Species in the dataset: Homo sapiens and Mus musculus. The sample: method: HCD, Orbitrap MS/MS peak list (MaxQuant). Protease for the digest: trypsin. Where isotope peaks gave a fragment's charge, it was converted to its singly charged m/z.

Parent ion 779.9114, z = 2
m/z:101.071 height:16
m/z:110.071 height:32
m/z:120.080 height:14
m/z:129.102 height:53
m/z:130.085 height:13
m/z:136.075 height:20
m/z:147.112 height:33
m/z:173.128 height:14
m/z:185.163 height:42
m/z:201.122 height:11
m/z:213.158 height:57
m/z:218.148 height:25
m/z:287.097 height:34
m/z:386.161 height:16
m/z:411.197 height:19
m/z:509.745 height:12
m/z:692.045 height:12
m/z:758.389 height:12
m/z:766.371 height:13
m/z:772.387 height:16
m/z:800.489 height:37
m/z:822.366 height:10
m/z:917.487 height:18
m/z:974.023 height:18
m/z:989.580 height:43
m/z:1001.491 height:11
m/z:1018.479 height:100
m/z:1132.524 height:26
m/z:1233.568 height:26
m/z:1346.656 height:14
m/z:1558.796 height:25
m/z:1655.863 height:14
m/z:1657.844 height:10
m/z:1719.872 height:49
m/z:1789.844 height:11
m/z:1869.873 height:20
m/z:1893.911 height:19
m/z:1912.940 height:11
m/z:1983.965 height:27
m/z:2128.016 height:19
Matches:
* IVLTNPVC(+57.02)TEVGEK, 0.90
Intensity explained: 42%; Bond coverage: 6 of 13; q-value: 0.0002; Measured neutral mass: 1557.808 Da; Order not shown by the fragments: I1-V2, P6-V7, C8-E13
What each peak is:
| m/z | ion |
|---|---|
| 129.102 | y1-H2O |
| 130.085 | y1-NH3 |
| 147.112 | y1 |
| 185.163 | a2 |
| 213.158 | b2 |
| 509.745 | y9 2+ |
| 822.366 | y7 |
| 1018.479 | y9 |
| 1132.524 | y10 |
| 1233.568 | y11 |
| 1346.656 | y12 |
| 1558.796 | p |